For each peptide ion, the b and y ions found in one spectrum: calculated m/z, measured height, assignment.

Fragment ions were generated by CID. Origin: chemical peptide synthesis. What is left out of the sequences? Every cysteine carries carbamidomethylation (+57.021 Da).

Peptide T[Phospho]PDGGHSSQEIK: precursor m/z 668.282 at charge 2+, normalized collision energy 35
(529.249,1000) [y10++]|(577.775,630) [y11++]|(645.203,80) [b6]|(471.736,70) [y9++]|(942.464,50) [y9]|(604.330,40) [y5]
(1189.452,40) [b11]|(260.197,30) [y2]|(691.362,20) [y6]|(394.101,10) [b3]|(443.225,10) [y8++]|(885.442,10) [y8]
(1057.491,10) [y10]|(1076.368,10) [b10]

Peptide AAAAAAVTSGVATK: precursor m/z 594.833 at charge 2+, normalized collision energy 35
(663.367,1000) [y7]|(562.320,850) [y6]|(762.436,840) [y8]|(475.287,780) [y5]|(526.298,700) [b7]|(833.473,700) [y9]
(870.468,690) [b11]|(319.198,510) [y3]|(427.230,440) [b6]|(627.346,410) [b8]|(714.378,360) [b9]|(904.510,350) [y10]
(356.193,310) [b5]|(941.505,300) [b12]|(1042.553,290) [b13]|(418.266,240) [y4]|(523.796,200) [y12++]|(771.400,190) [b10]
(285.156,180) [b4]|(248.160,160) [y2]|(488.277,90) [y11++]|(975.547,90) [y11]|(559.314,80) [y13++]|(214.119,60) [b3]
(452.759,30) [y10++]|(1046.584,30) [y12]|(381.721,10) [y8++]|(417.240,10) [y9++]

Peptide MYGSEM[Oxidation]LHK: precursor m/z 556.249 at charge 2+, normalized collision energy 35
(817.387,1000) [y7]|(490.729,340) [y8++]|(409.197,190) [y7++]|(295.111,170) [b2]|(980.451,170) [y8]|(965.386,150) [b8]
(760.366,80) [y6]|(673.334,70) [y5]|(352.133,50) [b3]|(544.291,50) [y4]|(284.172,30) [y2]|(828.327,30) [b7]
(397.256,20) [y3]|(439.165,10) [b4]

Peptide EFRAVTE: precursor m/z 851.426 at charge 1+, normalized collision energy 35
(722.383,1000) [y6]|(575.315,110) [y5]|(704.373,110) [b6]|(603.325,80) [b5]|(433.219,40) [b3]|(504.257,30) [b4]